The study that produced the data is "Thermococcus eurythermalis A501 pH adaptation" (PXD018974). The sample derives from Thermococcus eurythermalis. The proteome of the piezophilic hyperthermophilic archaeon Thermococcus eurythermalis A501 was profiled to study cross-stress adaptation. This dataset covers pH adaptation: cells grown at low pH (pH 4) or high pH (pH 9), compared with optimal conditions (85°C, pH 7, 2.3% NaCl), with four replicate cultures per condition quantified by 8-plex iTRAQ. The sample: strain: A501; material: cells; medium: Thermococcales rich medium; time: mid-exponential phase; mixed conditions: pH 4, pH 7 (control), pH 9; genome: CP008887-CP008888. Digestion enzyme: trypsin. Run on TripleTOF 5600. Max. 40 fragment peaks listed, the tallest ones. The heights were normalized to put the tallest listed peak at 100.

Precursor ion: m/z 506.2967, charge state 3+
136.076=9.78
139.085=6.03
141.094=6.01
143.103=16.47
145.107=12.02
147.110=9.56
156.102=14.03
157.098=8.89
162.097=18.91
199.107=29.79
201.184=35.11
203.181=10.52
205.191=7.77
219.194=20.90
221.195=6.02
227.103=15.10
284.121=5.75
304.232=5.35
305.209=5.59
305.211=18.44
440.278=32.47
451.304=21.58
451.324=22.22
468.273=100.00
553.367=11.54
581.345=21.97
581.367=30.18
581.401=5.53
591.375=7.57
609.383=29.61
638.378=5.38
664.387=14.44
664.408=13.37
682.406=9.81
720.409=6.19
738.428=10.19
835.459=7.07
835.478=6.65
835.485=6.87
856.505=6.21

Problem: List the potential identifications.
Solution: (+304.21)-YLTPEGTK(+304.21)
Confidence: 0.99

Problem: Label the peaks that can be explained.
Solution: 451.32 y1, 609.38 y3, 305.21 y3(2+), 738.43 y4, 835.49 y5, 468.27 b1, 581.37 b2, 682.41 b3, 591.38 y3-H2O, 720.41 y4-H2O, 664.39 b3-H2O, 440.28 a1, 553.37 a2, 199.11 int(TP), 227.10 int(PE), 284.12 int(PEG), 136.08 immonium Y, 305.21 whole tag

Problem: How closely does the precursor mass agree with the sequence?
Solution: Since the calculated m/z is 506.2992, the error works out to -5.0 ppm.

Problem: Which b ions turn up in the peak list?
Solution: b1, b2 and b3.

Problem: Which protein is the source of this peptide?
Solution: tRNA-guanine(15) transglycosylase (tgtA, A0A097QUU6), residues 257 to 264.